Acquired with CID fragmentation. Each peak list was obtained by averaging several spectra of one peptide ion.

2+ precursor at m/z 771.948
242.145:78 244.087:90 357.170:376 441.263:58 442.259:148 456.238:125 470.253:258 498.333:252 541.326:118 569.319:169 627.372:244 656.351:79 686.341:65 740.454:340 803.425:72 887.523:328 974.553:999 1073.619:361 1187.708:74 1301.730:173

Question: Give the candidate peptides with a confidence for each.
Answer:
  LQDLVSFLEPLLR [confident]

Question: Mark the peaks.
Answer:
242.15: b2
244.09: internal QD
357.17: b3
442.26: a4
456.24: internal QDLV
470.25: b4
498.33: y4
541.33: a5
569.32: b5
627.37: y5
656.35: b6
740.45: y6
803.43: b7
887.52: y7
974.55: y8
1073.62: y9
1301.73: y11

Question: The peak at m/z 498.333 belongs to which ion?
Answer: For m/z 498.333, the assignment is y4: the last 4 residues (PLLR), charge 1+.